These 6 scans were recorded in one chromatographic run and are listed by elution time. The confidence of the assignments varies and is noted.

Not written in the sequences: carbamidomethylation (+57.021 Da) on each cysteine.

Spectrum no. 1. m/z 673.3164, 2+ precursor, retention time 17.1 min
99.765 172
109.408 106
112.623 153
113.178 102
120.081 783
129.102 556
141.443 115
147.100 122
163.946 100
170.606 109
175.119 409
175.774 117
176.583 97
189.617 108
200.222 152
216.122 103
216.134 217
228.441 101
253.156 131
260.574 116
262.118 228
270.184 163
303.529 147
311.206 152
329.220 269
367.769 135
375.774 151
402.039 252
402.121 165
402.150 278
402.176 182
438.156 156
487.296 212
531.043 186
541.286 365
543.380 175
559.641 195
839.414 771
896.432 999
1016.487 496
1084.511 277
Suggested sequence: FNSTGPNSGTAHR
How sure: 0.90
Peak labels:
ion	m/z
y1 +R	175.119
y5	541.286
y8 +PNS	839.414
y9 +G	896.432
y11 +ST	1084.511
b2 +FN	262.118
imm(F)	120.081

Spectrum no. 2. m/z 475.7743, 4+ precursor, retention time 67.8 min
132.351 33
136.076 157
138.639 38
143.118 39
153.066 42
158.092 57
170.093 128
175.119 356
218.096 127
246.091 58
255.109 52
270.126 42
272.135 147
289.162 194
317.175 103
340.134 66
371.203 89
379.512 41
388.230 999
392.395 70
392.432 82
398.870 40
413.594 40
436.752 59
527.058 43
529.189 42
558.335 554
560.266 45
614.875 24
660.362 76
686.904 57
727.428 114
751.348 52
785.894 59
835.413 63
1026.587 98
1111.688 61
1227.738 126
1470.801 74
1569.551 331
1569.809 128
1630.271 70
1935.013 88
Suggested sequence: NMKWLGFRVPLGIVNR
How sure: 0.90
Peak labels:
ion	m/z
y1 +R	175.119
y2 +N	289.162
y3 +V	388.230
y5 +GI	558.335
y11	1227.738
b2 +NM	246.091
b4 +KW	560.266
y1-NH3	158.092
y2-NH3	272.135
y3-NH3	371.203
a2	218.096

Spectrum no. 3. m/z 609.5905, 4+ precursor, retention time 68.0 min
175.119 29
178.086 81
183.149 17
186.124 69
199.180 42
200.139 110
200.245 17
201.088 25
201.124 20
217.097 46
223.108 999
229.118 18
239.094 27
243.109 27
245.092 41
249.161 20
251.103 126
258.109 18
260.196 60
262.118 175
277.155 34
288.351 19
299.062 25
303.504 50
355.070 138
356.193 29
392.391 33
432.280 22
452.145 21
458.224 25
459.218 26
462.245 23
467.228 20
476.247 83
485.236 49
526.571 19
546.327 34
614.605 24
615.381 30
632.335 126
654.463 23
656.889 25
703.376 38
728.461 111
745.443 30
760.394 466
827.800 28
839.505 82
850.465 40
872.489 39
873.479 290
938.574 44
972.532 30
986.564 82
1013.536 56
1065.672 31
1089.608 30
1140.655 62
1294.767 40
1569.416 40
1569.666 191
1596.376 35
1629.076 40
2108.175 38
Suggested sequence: SYFNVDNIRVLKILGAGVNQSK
How sure: 0.90
Peak labels:
ion	m/z
y4	476.247
y6 +GV	632.335
y7 +A	703.376
y8 +G	760.394
y9 +L	873.479
y10 +I	986.564
b2 +SY	251.103
y4-NH3	459.218
a2	223.108
NQ internal	243.109
FN internal	262.118

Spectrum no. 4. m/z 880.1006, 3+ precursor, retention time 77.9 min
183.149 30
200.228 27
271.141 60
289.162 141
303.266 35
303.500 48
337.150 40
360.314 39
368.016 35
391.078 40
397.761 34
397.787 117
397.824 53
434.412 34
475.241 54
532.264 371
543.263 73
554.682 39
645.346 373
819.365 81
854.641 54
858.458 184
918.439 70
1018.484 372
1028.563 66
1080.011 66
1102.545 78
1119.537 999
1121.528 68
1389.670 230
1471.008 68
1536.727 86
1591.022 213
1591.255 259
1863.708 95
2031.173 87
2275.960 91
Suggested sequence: AASSM(+15.99)LANGVLAFGNVTCNVLGWNR
How sure: 0.90
Peak labels:
ion	m/z
y2 +NR	289.162
y3 +W	475.241
y4 +G	532.264
y5 +L	645.346
y7 +NV	858.458
y8 +C	1018.484
y9 +T	1119.537
y12 +GNV	1389.670
y13 +F	1536.727
b9	819.365
b10 +V	918.439
NGV internal	271.141

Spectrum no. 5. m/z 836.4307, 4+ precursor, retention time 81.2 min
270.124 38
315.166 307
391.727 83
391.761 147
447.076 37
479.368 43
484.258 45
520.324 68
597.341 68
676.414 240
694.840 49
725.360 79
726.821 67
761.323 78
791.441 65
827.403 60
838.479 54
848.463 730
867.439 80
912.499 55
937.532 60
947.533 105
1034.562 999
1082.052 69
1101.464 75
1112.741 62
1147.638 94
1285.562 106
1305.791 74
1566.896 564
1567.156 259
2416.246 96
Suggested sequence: SVQIPLSWIPQSNGNYPENAISVGDGVFVVR
How sure: 0.90
Peak labels:
ion	m/z
y4	520.324
y6 +GV	676.414
y7 +D	791.441
y8 +G	848.463
y9 +V	947.533
y10 +S	1034.562
y11 +I	1147.638
b3 +SVQ	315.166
PLSW internal	484.258
PLSWI internal	597.341

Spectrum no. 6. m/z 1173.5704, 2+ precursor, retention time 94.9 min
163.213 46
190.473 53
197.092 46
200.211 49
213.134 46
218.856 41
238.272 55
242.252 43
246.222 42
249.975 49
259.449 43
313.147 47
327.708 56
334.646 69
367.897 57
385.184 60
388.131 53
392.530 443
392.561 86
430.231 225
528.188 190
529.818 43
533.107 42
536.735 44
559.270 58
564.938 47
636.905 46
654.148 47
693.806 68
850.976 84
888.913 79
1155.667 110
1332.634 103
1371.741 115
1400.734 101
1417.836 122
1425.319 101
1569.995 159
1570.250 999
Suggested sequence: VNGNCPADFSEGLLSILEGPEK
How sure: 0.60
Next best: something else (0.40)
Peak labels:
ion	m/z
y4	430.231
y5 +E	559.270
y11	1155.667
y13 +SE	1371.741
b4	385.184
b2-NH3	197.092
b5-NH3	528.188

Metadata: This one is from Schistosoma mansoni. Digestion enzyme: trypsin.